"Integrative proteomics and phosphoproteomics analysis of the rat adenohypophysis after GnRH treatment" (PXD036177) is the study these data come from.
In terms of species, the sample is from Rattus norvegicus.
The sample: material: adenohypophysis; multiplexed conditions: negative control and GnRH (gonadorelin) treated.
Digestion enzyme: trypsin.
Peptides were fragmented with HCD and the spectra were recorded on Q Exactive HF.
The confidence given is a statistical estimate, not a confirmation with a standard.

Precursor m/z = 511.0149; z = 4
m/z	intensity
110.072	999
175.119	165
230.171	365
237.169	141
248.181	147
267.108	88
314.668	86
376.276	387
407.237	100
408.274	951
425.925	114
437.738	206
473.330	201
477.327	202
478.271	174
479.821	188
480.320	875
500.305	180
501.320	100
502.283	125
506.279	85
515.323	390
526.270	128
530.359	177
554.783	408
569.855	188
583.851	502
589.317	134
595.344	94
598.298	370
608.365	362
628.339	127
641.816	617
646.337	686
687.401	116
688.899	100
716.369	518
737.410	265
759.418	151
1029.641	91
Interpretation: [TMT6plex]-SQGSGLSSGGAGEGQGPK[TMT6plex] plus a sodium ion in place of a proton (+21.982 Da), site not determined 0.90
Neutral mass: 2040.030 Da
Fragment matches: 230.171: tag ion, 237.169: y2++, 376.276: y1+, 473.330: y2+, 502.283: b3+, 526.270: y9++, 554.783: y10++, 589.317: b4+, 598.298: y11++, 641.816: y12++, 646.337: b5+, 759.418: b6+